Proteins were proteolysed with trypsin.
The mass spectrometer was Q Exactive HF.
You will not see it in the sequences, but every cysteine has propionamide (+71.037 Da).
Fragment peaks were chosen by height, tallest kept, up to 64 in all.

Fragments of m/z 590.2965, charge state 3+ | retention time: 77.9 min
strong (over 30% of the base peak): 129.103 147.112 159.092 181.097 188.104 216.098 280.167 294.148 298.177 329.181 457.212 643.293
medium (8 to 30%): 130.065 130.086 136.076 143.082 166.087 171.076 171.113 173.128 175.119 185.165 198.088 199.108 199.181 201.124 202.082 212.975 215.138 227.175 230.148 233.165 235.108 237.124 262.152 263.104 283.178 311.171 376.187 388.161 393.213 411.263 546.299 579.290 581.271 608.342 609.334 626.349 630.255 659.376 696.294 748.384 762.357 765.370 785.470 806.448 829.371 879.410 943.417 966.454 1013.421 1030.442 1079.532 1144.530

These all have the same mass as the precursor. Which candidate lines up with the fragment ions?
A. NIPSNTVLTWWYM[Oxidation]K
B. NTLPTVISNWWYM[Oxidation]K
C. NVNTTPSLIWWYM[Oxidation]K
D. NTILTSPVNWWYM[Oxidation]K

Answer: B
Per candidate, the matched b and y ions number 5 for A, 10 for B, 5 for C and 8 for D.

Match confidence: 99%
Assigned peaks: 159.092 is Imm-W, 216.098 is b2, 294.148 is y2, 643.293 is y4, 457.212 is y3, 181.097 is internal PT-H2O, 280.167 is internal PTV-H2O, 298.177 is internal PTV, 129.103 is y1-H2O, 147.112 is y1, 329.181 is b3, 188.104 is a2, 311.171 is b3-H2O, 198.088 is b2-H2O, 608.342 is b6-H2O, 1030.442 is y7, 199.108 is internal PT, 201.124 is internal TV, 579.290 is y4-CH4SO, 829.371 is y5, 136.076 is Imm-Y, 393.213 is y3-CH4SO, 171.113 is internal PT-CO, 765.370 is y5-CH4SO, 173.128 is internal TV-CO, 626.349 is b6, 943.417 is y6, 411.263 is internal LPTV, 879.410 is y6-CH4SO, 388.161 is internal SNW, 130.086 is y1-NH3, 1079.532 is y8-CH4SO, 609.334 is b6-NH3, 1013.421 is y7-NH3, 230.148 is y2-CH4SO, 202.082 is internal SN, 215.138 is internal TL